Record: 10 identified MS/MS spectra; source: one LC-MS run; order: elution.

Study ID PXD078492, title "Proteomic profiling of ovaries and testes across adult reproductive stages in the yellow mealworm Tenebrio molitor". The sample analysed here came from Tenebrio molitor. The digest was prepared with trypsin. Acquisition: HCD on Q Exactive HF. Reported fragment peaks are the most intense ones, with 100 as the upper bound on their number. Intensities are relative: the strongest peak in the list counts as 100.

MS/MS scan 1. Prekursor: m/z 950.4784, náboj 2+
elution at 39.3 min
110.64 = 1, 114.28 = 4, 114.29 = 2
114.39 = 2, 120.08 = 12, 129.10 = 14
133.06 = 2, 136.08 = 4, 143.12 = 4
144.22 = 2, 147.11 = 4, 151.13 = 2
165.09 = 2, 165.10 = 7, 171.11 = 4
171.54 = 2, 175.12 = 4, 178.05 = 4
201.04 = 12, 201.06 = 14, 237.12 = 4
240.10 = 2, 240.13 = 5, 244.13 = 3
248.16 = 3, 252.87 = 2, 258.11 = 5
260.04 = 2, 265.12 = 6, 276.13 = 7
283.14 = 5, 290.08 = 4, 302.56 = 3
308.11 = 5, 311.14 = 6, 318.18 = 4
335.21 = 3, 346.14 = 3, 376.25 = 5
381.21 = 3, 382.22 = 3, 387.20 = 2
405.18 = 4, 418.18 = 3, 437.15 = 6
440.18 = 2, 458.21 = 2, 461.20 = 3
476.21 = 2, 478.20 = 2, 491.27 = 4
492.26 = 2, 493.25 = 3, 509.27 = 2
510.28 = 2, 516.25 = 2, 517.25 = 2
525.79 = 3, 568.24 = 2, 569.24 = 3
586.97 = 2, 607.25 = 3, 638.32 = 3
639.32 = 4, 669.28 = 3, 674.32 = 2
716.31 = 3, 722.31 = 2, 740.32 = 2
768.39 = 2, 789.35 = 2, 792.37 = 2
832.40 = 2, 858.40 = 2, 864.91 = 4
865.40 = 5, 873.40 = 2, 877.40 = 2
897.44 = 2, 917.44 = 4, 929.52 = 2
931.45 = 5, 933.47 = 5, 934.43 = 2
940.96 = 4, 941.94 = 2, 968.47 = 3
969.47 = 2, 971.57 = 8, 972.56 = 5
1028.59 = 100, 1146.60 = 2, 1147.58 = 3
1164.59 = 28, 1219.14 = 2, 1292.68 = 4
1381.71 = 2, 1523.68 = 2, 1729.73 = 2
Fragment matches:
mz,ion
120.08,immonium F
129.10,y1-H2O
136.08,immonium Y
143.12,a2
147.11,y1
171.11,b2
248.16,y2
318.18,b3
376.25,y3
418.18,C[+57.0215]EK internal
437.15,FC[+57.0215]E internal
478.20,b4
491.27,y4
607.25,b5
768.39,y6
832.40,b7
864.91,y14^2
897.44,y7
940.96,precursor-H2O^2
968.47,y8
1164.59,y10
1292.68,y11
1523.68,b13
Suggested sequence: AVFC[+57.0215]EKPVAENYDKTK via the M+1 peak [fairly high, 90%]
Modifications: carbamidomethylation on C4 | Explained intensity: 26% | Backbone bonds with an ion: 13 of 15

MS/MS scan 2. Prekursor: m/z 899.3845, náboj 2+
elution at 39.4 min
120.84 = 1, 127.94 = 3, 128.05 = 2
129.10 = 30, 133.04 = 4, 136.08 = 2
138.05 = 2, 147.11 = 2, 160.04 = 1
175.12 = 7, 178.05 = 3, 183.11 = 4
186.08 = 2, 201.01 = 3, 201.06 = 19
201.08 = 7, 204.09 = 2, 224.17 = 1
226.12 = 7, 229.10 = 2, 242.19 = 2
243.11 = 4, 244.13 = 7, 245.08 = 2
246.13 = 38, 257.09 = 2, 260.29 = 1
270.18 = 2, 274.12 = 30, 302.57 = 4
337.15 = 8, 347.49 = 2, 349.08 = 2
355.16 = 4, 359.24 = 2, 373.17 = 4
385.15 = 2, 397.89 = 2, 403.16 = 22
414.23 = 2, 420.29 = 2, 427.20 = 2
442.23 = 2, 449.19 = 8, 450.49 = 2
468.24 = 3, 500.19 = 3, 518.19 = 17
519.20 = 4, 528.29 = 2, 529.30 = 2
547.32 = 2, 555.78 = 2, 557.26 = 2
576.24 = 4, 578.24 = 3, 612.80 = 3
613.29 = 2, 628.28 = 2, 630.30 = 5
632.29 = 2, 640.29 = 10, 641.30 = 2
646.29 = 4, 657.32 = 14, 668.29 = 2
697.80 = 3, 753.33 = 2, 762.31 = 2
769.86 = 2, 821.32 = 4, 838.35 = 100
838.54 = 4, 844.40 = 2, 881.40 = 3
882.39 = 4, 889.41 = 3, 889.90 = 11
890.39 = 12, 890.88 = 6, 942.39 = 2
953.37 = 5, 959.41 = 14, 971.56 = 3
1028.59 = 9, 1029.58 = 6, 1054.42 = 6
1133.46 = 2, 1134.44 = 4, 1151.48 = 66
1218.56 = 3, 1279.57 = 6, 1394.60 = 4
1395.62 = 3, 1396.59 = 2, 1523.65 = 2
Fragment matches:
mz,ion
133.04,a1
136.08,immonium Y
175.12,y1
244.13,DK internal
245.08,ED internal
246.13,a2
274.12,b2
355.16,EDK-H2O internal
373.17,EDK internal
385.15,b3-H2O
403.16,b3
442.23,DKPT internal
449.19,y3
500.19,b4-H2O
518.19,b4
519.20,y8-NH3^2
576.24,y9^2
578.24,y4
628.28,b5-H2O
640.29,y10^2
646.29,b5
697.80,y11^2
753.33,y12-H2O^2
762.31,y12^2
821.32,y6-NH3
838.35,y6
942.39,b8-NH3
953.37,y7
959.41,b8
1054.42,y8
1133.46,y9-H2O
1134.44,y9-NH3
1151.48,y9
1279.57,y10
1394.60,y11
1523.65,y12
Suggested sequence: C[+57.0215]LEDKPTDPYENC[+57.0215]R via the M+1 peak [high, 99%]
Modifications: carbamidomethylation on C1 and carbamidomethylation on C13 | Explained intensity: 62% | Backbone bonds with an ion: 10 of 13

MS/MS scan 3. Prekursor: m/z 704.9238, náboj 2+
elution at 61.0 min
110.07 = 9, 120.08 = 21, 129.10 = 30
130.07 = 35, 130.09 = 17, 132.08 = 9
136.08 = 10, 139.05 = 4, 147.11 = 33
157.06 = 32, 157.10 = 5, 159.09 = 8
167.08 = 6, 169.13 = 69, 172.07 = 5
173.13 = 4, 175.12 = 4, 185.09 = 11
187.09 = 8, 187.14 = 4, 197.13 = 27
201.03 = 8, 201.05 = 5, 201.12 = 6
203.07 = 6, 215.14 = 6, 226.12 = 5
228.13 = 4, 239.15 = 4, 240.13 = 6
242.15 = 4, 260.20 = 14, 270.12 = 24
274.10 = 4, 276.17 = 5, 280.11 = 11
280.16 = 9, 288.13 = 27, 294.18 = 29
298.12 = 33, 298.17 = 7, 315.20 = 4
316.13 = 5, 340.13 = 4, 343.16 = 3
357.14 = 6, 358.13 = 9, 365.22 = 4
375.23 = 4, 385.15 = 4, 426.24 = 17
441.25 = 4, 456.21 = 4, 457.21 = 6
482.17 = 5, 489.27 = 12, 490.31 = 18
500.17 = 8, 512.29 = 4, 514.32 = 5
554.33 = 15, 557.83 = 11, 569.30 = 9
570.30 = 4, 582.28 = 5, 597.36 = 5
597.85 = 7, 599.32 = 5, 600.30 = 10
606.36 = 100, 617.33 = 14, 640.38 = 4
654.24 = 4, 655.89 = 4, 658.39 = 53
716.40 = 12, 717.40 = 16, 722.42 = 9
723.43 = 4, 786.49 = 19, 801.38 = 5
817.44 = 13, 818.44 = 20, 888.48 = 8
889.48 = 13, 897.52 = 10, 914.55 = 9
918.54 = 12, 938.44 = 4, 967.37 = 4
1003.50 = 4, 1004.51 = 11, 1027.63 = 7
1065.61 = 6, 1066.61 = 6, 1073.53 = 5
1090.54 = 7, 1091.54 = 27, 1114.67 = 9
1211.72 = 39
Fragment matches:
mz,ion
120.08,immonium F
129.10,y1-H2O
130.09,y1-NH3
147.11,y1
157.10,PS-CO internal
167.08,PS-H2O internal
169.13,a2
173.13,SL-CO internal
185.09,PS internal
197.13,b2
201.12,SL internal
242.15,LQ internal
276.17,b3-H2O
280.16,PSL-H2O internal
294.18,b3
298.17,PSL internal
365.22,PAPV internal
426.24,PSLQ internal
490.31,y4
512.29,PAPVF internal
514.32,y9^2
554.33,PSLQK internal
557.83,b11^2
597.36,y11-H2O^2
597.85,y11-NH3^2
606.36,y11^2
655.89,y12^2
658.39,y6
786.49,y7
897.52,y8-NH3
914.55,y8
918.54,b9
1027.63,y9
1114.67,b11
1211.72,y11
Suggested sequence: PVPSLQKPAPVFK via the M+1 peak [high, 99%]
Modifications: none | Explained intensity: 52% | Backbone bonds with an ion: 10 of 12

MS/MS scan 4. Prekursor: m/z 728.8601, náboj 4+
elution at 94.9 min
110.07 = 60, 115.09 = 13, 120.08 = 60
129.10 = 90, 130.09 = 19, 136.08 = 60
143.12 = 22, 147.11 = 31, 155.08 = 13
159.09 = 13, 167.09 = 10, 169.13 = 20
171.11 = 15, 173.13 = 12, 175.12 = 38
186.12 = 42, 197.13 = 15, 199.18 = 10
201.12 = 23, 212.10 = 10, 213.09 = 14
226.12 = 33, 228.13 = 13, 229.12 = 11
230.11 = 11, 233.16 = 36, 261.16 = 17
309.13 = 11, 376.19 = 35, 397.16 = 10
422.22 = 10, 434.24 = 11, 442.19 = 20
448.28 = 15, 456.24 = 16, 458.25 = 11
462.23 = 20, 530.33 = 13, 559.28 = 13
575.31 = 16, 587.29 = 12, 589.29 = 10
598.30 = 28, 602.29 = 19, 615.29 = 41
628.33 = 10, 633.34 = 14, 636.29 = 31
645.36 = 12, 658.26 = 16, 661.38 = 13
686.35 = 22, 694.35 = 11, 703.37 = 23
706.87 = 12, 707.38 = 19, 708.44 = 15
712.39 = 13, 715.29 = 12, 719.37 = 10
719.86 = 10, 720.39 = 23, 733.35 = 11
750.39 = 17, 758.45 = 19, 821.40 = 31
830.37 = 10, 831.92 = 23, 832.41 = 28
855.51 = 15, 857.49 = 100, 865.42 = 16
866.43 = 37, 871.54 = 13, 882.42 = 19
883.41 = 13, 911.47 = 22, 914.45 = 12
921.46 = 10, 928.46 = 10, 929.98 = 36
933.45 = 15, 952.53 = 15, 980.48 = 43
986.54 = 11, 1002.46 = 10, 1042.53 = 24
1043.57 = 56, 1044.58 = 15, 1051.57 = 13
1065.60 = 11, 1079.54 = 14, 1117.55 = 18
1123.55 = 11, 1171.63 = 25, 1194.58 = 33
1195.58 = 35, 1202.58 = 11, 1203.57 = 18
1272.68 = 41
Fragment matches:
mz,ion
110.07,immonium H
120.08,immonium F
136.08,immonium Y
143.12,a2
171.11,b2
175.12,y1
434.24,y4
633.34,y12^2
706.87,y13^2
750.39,y14^2
831.92,y15^2
832.41,y15^2 M+1
857.49,y8
914.45,y24^3
921.46,y17-NH3^2
929.98,y17^2
933.45,y25^3
1042.53,y19^2
1051.57,y10
Suggested sequence: LGPMEYHPQPVYSFVDGHPVQVGTTR via the M+1 peak [high, 99%]
Modifications: none | Explained intensity: 27% | Backbone bonds with an ion: 12 of 25

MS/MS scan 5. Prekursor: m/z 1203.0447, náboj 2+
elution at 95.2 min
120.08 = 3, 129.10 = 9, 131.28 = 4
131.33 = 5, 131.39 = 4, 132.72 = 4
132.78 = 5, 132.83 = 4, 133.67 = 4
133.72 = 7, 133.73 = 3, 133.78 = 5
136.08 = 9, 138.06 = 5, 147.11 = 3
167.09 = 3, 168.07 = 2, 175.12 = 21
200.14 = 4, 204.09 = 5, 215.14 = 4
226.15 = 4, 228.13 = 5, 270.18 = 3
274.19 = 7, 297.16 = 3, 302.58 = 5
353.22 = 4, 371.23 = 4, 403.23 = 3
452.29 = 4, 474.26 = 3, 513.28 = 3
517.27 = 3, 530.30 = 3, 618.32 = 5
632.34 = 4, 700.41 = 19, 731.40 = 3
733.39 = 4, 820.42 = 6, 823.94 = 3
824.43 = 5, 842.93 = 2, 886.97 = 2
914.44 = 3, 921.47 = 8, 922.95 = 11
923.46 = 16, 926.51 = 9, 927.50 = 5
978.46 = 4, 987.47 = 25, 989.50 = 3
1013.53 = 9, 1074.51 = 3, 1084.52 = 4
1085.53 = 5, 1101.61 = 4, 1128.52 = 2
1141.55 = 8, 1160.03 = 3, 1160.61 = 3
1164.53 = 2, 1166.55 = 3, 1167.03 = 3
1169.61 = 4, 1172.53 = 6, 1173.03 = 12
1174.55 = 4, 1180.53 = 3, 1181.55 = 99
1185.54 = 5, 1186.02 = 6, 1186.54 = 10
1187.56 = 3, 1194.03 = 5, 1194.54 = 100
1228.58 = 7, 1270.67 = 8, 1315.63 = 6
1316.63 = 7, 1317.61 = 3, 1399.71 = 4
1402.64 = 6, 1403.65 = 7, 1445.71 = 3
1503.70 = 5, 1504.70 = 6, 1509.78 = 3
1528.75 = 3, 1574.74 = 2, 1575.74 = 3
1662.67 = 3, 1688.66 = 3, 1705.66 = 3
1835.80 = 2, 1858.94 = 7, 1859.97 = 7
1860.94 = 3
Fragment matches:
mz,ion
175.12,y1
513.28,y4-NH3
530.30,y4
700.41,y6
842.93,y15^2
914.44,y16-NH3^2
922.95,y16^2
923.46,y16^2 M+1
926.51,y8
978.46,y17-H2O^2
987.47,y17^2
1013.53,y9
1169.61,y11
1194.03,precursor-H2O^2
1194.54,precursor-NH3^2
1270.67,y12
1399.71,y13
1528.75,y14
1688.66,b14-NH3
1705.66,b14
Suggested sequence: [+43.0058]-WSDEC[+57.0215]REETGVSPEGINQLR [fairly high, 90%]
Modifications: carbamylation on the N-terminus and carbamidomethylation on C5 | Explained intensity: 36% | Backbone bonds with an ion: 12 of 19

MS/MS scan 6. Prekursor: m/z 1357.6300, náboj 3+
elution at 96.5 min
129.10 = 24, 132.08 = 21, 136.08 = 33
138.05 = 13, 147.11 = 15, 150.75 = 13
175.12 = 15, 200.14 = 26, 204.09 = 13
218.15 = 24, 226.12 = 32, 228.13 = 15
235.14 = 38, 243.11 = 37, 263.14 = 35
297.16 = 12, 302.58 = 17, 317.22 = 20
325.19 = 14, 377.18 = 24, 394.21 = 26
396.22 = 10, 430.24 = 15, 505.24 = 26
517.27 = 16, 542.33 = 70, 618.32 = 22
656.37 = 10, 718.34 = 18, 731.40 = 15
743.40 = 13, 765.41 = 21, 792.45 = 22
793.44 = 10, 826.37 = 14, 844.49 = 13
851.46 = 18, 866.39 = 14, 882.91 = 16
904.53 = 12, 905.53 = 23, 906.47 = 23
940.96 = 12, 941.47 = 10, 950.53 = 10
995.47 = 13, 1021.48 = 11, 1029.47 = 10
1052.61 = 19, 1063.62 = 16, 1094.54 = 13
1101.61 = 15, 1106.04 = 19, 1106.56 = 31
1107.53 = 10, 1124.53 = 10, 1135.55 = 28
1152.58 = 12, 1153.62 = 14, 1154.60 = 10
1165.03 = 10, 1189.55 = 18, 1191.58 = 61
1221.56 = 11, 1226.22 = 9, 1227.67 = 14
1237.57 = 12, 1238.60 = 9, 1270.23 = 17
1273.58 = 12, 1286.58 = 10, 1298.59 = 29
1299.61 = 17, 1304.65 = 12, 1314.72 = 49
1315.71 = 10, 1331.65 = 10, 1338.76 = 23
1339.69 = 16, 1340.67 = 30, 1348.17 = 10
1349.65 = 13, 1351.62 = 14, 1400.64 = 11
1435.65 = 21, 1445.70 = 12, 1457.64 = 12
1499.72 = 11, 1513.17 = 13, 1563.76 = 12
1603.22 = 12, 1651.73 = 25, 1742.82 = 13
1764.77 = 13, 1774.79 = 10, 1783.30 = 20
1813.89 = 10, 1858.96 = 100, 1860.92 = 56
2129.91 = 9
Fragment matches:
mz,ion
129.10,y1-H2O
136.08,immonium Y
147.11,y1
200.14,y2-H2O
218.15,y2
235.14,a2
263.14,b2
317.22,y3
325.19,PQV internal
377.18,b3
396.22,PQVA internal
505.24,b4
542.33,y5
656.37,y6
718.34,y12^2
743.40,y7
826.37,y14^2
866.39,b7
882.91,y15^2
906.47,y8
1021.48,y9
1029.47,b8
1135.55,y10
1165.03,y20^2
1221.56,y21^2
1298.59,y11
1351.62,precursor-NH3^3
1400.64,b11
1435.65,y12
1499.72,b12
1651.73,y14
1764.77,b29^2
1774.79,y30-NH3^2
1783.30,y30^2
2129.91,y18
Suggested sequence: YVNQPTYYKDQVEIAQSYDISEHYNDYSNPQVAK via the M+1 peak [high, 99%]
Modifications: none | Explained intensity: 37% | Backbone bonds with an ion: 23 of 33

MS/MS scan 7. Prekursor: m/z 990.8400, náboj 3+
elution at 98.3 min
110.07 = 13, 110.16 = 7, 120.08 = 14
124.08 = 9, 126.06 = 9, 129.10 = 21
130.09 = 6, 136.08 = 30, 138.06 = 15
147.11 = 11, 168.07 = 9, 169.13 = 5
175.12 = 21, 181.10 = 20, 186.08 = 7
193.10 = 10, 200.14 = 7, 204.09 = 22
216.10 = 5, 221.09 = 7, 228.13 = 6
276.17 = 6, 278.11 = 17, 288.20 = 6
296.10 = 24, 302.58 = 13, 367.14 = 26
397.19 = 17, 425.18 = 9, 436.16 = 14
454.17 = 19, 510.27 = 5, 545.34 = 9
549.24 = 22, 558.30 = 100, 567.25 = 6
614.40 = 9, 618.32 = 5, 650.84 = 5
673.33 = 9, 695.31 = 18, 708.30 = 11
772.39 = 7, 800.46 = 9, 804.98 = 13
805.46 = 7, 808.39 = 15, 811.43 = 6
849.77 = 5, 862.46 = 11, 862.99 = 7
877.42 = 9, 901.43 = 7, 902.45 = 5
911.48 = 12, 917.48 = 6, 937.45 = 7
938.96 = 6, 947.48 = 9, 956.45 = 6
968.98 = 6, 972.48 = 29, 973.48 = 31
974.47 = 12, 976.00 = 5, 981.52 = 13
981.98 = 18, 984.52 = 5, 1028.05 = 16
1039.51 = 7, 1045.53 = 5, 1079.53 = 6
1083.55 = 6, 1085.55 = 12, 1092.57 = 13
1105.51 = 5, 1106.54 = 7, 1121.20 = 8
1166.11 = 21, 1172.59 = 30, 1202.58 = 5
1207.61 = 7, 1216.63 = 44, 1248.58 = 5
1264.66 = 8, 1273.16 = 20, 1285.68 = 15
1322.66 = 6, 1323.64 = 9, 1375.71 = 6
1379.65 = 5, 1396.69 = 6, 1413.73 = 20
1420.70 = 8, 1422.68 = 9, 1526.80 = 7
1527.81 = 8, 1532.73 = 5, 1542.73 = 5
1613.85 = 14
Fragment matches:
mz,ion
120.08,immonium F
136.08,immonium Y
175.12,y1
193.10,a2
221.09,b2
278.11,b3
288.20,y2
397.19,a4
425.18,b4
614.40,y5
800.46,y7
804.98,y14^2
984.52,y17^2
1028.05,y18^2
1083.55,y19-H2O^2
1092.57,y19^2
1166.11,y20^2
1207.61,y21-H2O^2
1216.63,y21^2
1264.66,y22-NH3^2
1273.16,y22^2
Suggested sequence: GYGFITFESEDDAKRPLKDADNIVLR via the M+1 peak [high, 99%]
Modifications: none | Explained intensity: 25% | Backbone bonds with an ion: 13 of 25

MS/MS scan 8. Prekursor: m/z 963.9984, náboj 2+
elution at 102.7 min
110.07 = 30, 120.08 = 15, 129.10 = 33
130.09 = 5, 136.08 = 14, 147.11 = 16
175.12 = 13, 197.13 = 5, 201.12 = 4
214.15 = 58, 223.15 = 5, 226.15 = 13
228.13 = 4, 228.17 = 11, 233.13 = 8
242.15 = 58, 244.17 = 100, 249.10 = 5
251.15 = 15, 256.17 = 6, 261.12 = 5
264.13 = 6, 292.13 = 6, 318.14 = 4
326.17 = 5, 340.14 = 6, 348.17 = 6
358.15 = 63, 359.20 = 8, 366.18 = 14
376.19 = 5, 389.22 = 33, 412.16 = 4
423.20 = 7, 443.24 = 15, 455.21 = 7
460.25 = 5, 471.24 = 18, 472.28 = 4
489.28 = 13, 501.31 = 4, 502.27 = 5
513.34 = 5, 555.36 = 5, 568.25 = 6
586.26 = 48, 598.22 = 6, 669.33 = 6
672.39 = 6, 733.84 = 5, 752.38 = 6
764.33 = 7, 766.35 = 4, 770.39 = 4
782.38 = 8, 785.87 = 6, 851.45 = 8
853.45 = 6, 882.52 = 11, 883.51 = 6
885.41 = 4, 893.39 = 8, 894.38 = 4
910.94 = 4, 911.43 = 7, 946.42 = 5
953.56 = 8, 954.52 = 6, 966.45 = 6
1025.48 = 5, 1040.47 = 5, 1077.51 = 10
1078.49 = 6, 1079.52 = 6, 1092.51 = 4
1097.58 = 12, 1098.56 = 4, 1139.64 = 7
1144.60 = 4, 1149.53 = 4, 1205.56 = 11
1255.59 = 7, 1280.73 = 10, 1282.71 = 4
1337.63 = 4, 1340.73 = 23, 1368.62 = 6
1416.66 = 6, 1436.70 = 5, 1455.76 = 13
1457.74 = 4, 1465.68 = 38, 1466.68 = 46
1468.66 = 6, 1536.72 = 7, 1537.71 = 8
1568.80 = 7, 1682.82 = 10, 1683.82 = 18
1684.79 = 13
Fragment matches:
mz,ion
110.07,immonium H
129.10,y1-H2O
130.09,y1-NH3
136.08,immonium Y
147.11,y1
226.15,y2-H2O
244.17,y2
326.17,LDP internal
340.14,b3-H2O
358.15,b3
359.20,y3
366.18,HLD internal
423.20,GHLD internal
443.24,a4
471.24,b4
472.28,y4
568.25,b5-H2O
586.26,b5
669.33,b12-H2O^2
672.39,y6
782.38,b7
853.45,y15^2
911.43,b8
1040.47,b9
1144.60,y10
1337.63,b12-H2O
1340.73,y12
1436.70,b13-H2O
1455.76,y13
1682.82,b15
1683.82,b15 M+1
Suggested sequence: YGHLDPVEETLTVIDPK via the M+1 peak [high, 99%]
Modifications: none | Explained intensity: 44% | Backbone bonds with an ion: 12 of 16

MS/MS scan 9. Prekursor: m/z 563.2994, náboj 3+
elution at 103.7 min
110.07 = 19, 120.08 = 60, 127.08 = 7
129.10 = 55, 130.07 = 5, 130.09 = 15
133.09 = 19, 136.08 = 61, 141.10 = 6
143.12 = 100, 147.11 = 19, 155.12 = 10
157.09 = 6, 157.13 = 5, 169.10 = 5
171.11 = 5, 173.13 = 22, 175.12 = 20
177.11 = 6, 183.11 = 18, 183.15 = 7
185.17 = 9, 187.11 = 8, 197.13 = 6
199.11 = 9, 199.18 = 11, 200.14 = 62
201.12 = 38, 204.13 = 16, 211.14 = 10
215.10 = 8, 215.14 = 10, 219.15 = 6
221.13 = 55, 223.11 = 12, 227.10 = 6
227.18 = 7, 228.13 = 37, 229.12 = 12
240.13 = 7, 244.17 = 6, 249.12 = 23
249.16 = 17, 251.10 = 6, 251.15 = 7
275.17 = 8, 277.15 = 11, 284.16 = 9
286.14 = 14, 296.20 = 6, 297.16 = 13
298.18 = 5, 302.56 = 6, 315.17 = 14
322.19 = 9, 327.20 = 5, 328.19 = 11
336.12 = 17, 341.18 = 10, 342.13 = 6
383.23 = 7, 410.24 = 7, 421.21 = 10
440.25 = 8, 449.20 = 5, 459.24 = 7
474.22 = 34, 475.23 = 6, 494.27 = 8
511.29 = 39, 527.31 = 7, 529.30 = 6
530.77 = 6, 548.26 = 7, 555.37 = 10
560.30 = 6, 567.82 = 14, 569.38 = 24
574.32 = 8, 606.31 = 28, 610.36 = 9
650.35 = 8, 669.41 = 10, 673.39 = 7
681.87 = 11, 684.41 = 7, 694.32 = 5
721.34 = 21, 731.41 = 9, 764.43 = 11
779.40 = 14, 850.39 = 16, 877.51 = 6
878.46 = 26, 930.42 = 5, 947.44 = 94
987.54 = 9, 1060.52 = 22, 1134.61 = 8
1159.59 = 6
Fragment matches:
mz,ion
110.07,immonium H
120.08,immonium F
143.12,a1
171.11,b1
173.13,SI-CO internal
175.12,y1
183.11,SI-H2O internal
183.15,LP-CO internal
197.13,IT-H2O internal
199.11,PE-CO internal
200.14,a2
201.12,SI internal
211.14,LP internal
215.14,IT internal
227.10,PE internal
228.13,b2
297.16,b3-H2O
315.17,b3
322.19,y2
342.13,PED internal
410.24,b4-H2O
459.24,y3
474.22,y7^2
511.29,b5-H2O
529.30,b5
530.77,y8^2
606.31,y4
610.36,b6-H2O
721.34,y5
850.39,y6
930.42,y7-NH3
947.44,y7
1060.52,y8
1159.59,y9
Suggested sequence: [+57.0215]-LGSITVLPEDFHFR [fairly high, 85%]; anything else [very low, 15%]
Modifications: carbamidomethylation on the N-terminus | Explained intensity: 50% | Backbone bonds with an ion: 12 of 13

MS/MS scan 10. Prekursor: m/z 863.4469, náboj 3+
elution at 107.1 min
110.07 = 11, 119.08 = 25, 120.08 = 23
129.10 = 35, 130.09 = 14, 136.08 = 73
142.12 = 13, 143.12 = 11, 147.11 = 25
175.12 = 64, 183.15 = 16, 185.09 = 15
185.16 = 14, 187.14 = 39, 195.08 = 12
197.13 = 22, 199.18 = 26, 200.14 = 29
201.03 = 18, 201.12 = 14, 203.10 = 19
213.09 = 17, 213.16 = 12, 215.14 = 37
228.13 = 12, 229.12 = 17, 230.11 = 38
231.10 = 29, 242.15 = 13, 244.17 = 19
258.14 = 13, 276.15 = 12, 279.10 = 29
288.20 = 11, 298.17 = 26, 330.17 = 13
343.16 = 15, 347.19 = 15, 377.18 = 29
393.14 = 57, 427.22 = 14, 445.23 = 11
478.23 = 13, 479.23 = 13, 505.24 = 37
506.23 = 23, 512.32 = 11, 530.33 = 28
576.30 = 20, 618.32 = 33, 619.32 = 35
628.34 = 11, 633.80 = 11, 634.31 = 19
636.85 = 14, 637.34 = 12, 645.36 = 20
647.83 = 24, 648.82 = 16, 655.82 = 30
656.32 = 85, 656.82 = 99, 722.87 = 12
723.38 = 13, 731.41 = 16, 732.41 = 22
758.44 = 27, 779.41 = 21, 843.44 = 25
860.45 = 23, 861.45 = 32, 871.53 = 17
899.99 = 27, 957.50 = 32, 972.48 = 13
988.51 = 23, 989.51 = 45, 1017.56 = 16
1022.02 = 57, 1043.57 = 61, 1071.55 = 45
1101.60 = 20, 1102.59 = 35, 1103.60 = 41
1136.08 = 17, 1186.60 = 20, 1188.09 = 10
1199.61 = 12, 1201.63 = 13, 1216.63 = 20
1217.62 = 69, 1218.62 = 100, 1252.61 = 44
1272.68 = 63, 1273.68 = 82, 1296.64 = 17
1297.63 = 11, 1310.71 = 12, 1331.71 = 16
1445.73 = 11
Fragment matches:
mz,ion
129.10,y1-H2O
130.09,y1-NH3
147.11,y1
187.14,a2
197.13,b2-H2O
215.14,b2
230.11,ASA internal
258.14,y2-H2O
276.15,y2
298.17,b3-H2O
330.17,y3-NH3
347.19,y3
427.22,b4-H2O
445.23,b4
576.30,y6
722.87,y14^2
779.41,y15^2
843.44,y16^2
899.99,y17^2
957.50,y18^2
1022.02,y19^2
1071.55,y20^2
1101.60,y11
1102.59,y11 M+1
1103.60,y11 M+2
1136.08,y21^2
1186.60,y22^2
1199.61,y12-NH3
1216.63,y12
Suggested sequence: LTTEVEDLQIEVDRANAIASAAEK via the M+2 peak [high, 99%]
Modifications: none | Explained intensity: 27% | Backbone bonds with an ion: 15 of 23